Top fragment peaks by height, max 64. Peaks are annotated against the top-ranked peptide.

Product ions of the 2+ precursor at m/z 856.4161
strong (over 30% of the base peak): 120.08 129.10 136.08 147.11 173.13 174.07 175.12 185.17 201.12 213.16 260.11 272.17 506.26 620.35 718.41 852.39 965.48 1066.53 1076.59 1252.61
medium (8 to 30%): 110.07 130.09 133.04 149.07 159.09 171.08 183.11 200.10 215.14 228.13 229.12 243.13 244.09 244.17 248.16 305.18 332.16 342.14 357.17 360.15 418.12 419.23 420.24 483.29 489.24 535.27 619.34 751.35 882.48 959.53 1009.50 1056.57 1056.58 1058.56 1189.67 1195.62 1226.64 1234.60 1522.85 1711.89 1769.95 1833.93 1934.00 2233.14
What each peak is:
- 147.11: y1 +K
- 248.16: y2 +T
- 420.24: y4 +TA
- 535.27: y5 +D
- 751.35: y7 +SE
- 852.39: y8 +T
- 965.48: y9 +L
- 1066.53: y10 +T
- 1252.61: y11 +W
- 201.12: b2 +TV
- 332.16: b3 +M
- 129.10: y1-H2O
- 130.09: y1-NH3
- 1234.60: y11-H2O
- 183.11: b2-H2O
- 173.13: a2
- 159.09: Imm-W
First choice: TVMQWTLTSEDTATK (firm)
Calculated monoisotopic mass: 1710.8135 Da
Backbone bonds with an ion: 11 of 14
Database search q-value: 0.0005
Observed mass: 1710.818 Da

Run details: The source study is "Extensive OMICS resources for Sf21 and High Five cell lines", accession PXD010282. Organisms in this study: Spodoptera frugiperda and Trichoplusia ni. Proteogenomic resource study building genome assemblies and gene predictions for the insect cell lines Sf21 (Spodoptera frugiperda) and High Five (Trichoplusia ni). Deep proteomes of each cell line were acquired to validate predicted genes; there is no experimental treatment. Recorded for this sample: strain: Sf21; material: cells; extract: tryptic peptides, high pH reversed-phase prefractionated; method: MaxQuant Andromeda peak list, HCD FTMS. For digestion, trypsin was used. Fragment m/z values are singly charged equivalents where a charge could be assigned, and as recorded otherwise.